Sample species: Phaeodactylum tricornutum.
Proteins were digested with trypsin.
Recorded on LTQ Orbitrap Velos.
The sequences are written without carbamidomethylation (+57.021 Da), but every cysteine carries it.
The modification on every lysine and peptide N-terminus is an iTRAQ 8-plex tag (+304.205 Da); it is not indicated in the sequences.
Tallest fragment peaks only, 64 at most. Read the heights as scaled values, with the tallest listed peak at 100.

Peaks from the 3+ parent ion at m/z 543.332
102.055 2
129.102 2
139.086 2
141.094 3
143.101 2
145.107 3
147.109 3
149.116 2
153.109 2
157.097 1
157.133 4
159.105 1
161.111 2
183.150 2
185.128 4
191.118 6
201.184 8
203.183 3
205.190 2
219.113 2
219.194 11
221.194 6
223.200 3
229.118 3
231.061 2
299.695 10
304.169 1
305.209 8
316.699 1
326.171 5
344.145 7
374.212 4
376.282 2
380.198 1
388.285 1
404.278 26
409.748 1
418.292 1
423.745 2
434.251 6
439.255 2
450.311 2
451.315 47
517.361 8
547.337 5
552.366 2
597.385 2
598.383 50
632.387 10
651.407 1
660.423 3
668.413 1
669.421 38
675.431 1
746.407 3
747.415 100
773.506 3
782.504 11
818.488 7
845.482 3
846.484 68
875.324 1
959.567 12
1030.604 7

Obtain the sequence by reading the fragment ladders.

A precursor at m/z 543.332 with charge 3+ means a neutral mass of 1626.974 Da.

y ladder as read from the C-terminus, with water plus a proton (19.018) as the base:
y1 451.315: +432.297 = K(+304.21)
y2 598.383: +147.068 = F
y3 669.421: +71.038 = A
y4 782.504: +113.083 = L/I
MH+ exceeds the last y ion by 845.48, corresponding to an open gap

b series, N-terminal residue first, counted from a proton (1.007):
b1 404.278: +403.271 = V with the terminal +304.21
b2 517.361: +113.083 = L/I
b3 632.387: +115.026 = D
b4 747.415: +115.028 = D
b5 846.484: +99.069 = V
b6 959.567: +113.083 = L/I
b7 1030.604: +71.037 = A
From the end of the b ladder to the whole peptide (MH+, less water): 579.37 = a gap that may be F + K(+304.21) (this step gives no order)

The matching sequence is VLDDVLAFK, which has a calculated mass of 1626.981 Da. Caveat: nothing in these steps tells L from I.

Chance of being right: 99%
Peak annotations:
- int LA-28, 157.133
- int LA, 185.128
- int AF-28, 191.118
- int AF, 219.113
- int LD, 229.118
- int DD, 231.061
- y2^2+, 299.695
- cleaved tag, 305.209
- int LDD, 344.145
- a1, 376.282
- b1, 404.278
- y1, 451.315
- b2, 517.361
- y2, 598.383
- b3, 632.387
- y3-18, 651.407
- y3, 669.421
- b4, 747.415
- y4, 782.504
- a5, 818.488
- b5, 846.484
- b6, 959.567
- b7, 1030.604